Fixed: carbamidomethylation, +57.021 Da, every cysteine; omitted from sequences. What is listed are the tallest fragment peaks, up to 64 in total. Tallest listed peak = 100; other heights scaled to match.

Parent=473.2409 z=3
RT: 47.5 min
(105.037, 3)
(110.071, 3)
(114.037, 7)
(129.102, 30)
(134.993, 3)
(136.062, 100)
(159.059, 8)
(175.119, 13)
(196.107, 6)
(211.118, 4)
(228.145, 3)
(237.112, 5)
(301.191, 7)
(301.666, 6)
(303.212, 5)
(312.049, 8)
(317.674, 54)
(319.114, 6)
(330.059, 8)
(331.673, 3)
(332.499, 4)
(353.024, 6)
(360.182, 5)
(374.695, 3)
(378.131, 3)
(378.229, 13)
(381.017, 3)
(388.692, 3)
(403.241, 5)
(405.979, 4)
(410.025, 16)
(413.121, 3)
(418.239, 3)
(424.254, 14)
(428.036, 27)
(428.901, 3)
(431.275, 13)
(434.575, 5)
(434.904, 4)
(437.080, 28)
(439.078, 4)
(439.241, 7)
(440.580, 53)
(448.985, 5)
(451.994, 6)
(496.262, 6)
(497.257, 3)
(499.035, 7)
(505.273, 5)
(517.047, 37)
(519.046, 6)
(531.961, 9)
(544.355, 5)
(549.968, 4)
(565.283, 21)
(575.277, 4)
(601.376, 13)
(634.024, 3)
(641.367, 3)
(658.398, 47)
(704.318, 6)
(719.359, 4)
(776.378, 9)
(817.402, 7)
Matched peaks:
- 175.119: y1
- 303.212: y2
- 431.275: y3
- 544.355: y4
- 601.376: y5
- 301.191: y5^2
- 658.398: y6
- 378.229: y7^2
- 228.145: b2
- 439.241: b5
- 496.262: b6
- 641.367: y6-NH3
- 211.118: b2-NH3
- 565.283: b7-H3PO4
- 331.673: b8-H3PO4^2
- 719.359: b9-H3PO4
- 360.182: b9-H3PO4^2
- 776.378: b10-H3PO4
- 388.692: b10-H3PO4^2
- 440.580: p-H3PO4^3
Candidate: ARGPGGS[+79.9663]PGGLQKR - 0.99
Calculated monoisotopic mass: 1416.6987 Da
Precursor mass error: +1.5 ppm
Neutral mass: 1416.701 Da
Order not fixed by the main ion series: A1-R2, G3-G5

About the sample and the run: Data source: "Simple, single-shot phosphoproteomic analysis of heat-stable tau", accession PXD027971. The study covers Macaca mulatta and Rattus norvegicus. Sample conditions: material: dorsolateral prefrontal cortex; time: 28.6 years of age; age group: aged; extract: heat-stable fraction, TiO2 phosphopeptide enrichment. Protein cleavage by trypsin. Spectra were acquired on Q Exactive.